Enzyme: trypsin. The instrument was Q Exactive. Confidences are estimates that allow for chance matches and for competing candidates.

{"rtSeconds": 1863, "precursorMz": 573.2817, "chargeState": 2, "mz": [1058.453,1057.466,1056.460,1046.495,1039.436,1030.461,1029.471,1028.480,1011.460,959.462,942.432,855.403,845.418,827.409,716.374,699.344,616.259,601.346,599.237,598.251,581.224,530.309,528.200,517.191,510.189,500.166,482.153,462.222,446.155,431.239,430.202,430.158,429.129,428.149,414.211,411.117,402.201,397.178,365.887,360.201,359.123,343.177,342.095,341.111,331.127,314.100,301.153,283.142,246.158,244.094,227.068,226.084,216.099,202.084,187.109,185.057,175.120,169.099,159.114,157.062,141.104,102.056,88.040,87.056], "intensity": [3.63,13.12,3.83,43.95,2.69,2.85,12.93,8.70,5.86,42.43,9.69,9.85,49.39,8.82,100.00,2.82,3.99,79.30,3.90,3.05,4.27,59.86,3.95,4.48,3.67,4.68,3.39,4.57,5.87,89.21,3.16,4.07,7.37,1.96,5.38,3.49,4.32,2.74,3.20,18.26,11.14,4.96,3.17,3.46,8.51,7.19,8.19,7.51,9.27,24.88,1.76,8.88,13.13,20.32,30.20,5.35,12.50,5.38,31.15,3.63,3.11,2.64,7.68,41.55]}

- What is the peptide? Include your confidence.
    VSNEDAVANAR: 99%

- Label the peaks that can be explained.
  y1 = 175.12; y2 = 246.16; y3 = 360.20; y4 = 431.24; y5 = 530.31; y6 = 601.35; y7 = 716.37; y8 = 845.42; y9 = 959.46; y10 = 1046.50; b2 = 187.11; b3 = 301.15; b6 = 616.26; y3-NH3 = 343.18; y4-NH3 = 414.21; y7-NH3 = 699.34; y8-H2O = 827.41; y9-NH3 = 942.43; y10-H2O = 1028.48; y10-NH3 = 1029.47; b2-H2O = 169.10; b3-H2O = 283.14; b5-NH3 = 528.20; b6-H2O = 598.25; b6-NH3 = 599.24; a2 = 159.11; int. SN = 202.08; int. NE-CO = 216.10; int. NE-H2O = 226.08; int. NE = 244.09; int. SNE = 331.13; int. NED-H2O = 341.11; int. NED = 359.12; int. NEDA = 430.16; int. SNED = 446.16; immonium N = 87.06; immonium D = 88.04; immonium E = 102.06

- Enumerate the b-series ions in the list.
  b2, b3 and b6.

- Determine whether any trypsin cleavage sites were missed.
  There are none.

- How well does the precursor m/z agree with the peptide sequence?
  From the calculated m/z, 573.2809, an error of +1.4 ppm follows.

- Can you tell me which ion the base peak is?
  The m/z 716.374 peak is y7, meaning the last 7 residues (DAVANAR), charge 1+.